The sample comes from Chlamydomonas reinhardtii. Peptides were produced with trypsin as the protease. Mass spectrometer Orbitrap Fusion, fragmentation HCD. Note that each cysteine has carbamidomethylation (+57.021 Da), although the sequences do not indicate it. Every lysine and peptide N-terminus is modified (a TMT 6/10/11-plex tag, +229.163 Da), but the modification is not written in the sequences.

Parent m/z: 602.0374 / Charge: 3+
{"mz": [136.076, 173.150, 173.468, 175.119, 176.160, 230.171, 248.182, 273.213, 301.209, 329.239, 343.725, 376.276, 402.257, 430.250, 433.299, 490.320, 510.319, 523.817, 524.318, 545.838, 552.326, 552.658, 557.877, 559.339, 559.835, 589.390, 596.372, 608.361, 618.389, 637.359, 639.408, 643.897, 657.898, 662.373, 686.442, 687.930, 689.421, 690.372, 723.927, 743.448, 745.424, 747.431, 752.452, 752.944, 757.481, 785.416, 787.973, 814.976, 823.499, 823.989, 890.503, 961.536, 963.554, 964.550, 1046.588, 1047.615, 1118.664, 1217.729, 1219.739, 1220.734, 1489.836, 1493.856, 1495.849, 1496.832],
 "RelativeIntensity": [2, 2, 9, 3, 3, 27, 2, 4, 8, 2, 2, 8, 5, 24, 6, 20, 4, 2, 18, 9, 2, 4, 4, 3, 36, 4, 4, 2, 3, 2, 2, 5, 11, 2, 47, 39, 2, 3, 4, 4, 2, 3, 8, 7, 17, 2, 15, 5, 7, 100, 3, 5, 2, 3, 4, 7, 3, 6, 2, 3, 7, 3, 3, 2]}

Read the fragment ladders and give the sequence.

Taking the precursor at m/z 602.0374 with its charge of 3+, we get a neutral mass of 1803.090 Da.

We read the y series from the C-terminus, starting from water plus a proton (19.018):
y1 376.276: +357.258 = K(+229.16)
y2 433.299: +57.023 = G
y3 490.320: +57.021 = G
y4 589.390: +99.070 = V
y5 686.442: +97.052 = P
y6 757.481: +71.039 = A
From the last y ion up to MH+: 1046.62 = a gap of unknown composition

The b-ion series, read from the N-terminus, with a start of 1.007 (one proton):
b1 301.209: +300.202 = A with the terminal +229.16
b2 430.250: +129.041 = E
b4 690.372: +260.122 = tentatively L/I + M(+15.99), or P + Y, order unknown
b6 1118.664: +428.292 = tentatively A + K(+229.16), order unknown

b 690.372 plus y 757.481 differs from the neutral mass plus two protons by 357.25 = K(+229.16)

Sequence with mass gaps: AE<gap 260.122>KAPVGGK.

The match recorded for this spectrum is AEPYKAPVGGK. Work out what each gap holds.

- PY: calculated 260.116, observed 260.122
Peptide mass: 1803.086 Da (calculated).

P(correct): 0.99
Identified fragments: 136.076 imm. Y; 230.171 cleaved tag; 273.213 a1; 301.209 b1; 343.725 y5++; 376.276 y1; 402.257 a2; 430.250 b2; 433.299 y2; 490.320 y3; 524.318 b5++; 557.877 y7++; 559.835 b6++; 589.390 y4; 608.361 b7++; 639.408 y8++; 657.898 b8++; 662.373 a4; 686.442 y5; 687.930 y9++; 689.421 PYKA internal; 690.372 b4; 743.448 y10-H2O++; 747.431 EPYK internal; 752.452 y10++; 757.481 y6; 1118.664 b6